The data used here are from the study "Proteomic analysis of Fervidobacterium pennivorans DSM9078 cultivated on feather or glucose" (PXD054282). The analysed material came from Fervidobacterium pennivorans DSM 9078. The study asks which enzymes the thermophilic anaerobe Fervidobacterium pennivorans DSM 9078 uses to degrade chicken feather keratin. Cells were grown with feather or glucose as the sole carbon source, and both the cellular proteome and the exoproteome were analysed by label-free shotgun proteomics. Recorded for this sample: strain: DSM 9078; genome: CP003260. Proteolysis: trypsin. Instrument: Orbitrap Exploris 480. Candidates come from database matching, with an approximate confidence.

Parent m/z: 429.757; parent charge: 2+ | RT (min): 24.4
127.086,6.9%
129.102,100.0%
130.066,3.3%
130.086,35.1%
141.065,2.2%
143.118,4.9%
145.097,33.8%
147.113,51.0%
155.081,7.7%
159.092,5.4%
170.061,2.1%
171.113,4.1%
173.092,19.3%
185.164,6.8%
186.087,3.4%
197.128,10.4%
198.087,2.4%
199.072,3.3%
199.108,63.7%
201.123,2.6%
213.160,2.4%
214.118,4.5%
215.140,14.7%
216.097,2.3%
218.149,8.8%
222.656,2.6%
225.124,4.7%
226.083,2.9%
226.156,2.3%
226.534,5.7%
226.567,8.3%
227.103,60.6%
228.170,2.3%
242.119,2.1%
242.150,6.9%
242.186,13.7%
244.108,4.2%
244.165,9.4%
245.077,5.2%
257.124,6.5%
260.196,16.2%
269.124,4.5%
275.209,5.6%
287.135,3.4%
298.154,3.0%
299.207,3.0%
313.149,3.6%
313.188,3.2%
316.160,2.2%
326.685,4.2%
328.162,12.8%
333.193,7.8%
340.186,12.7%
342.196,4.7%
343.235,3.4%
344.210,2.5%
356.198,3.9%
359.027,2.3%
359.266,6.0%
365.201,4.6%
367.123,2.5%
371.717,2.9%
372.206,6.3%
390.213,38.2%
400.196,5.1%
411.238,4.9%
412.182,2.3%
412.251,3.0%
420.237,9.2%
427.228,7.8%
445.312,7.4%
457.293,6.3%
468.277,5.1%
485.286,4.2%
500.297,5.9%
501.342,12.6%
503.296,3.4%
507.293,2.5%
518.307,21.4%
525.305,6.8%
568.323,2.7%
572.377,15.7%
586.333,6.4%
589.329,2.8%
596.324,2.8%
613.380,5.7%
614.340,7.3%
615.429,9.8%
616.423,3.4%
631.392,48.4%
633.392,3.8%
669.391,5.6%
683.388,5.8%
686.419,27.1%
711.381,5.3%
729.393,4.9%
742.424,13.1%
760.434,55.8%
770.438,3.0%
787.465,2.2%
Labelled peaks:
129.102,y1-H2O
147.113,y1
130.086,y1-NH3
145.097,a2
686.419,y7
173.092,b2
260.196,y2
572.377,y6
242.186,y2-H2O
328.162,NAAA internal
501.342,y5
155.081,b2-H2O
242.150,AAV internal
257.124,NAA internal
359.266,y3
669.391,y7-NH3
214.118,AAA internal
269.124,b3-H2O
287.135,b3
313.188,AAAV internal
770.438,y8-NH3
412.182,b5-NH3
787.465,y8
Ranked matches:
* ATNAAAVLK: 0.99
Formula: C37H67N11O12; Monoisotopic mass: 857.4971 Da; Explained intensity: 38%; Backbone bonds with an ion: 7 of 8; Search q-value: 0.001; From protein: UDP-N-acetylmuramoylalanine--D-glutamate ligase (murD, H9UEN3); Protein positions: 300-308; Observed mass: 857.499 Da; Stretches of unproven order: none
Likely also present: PELKGWK, 2+, precursor 429.25. Ions: b2 227.103, y2 333.193, b3 340.186, y3 390.213, y4 518.307, b5 525.305, y5 631.392, b6 711.381, y6 760.434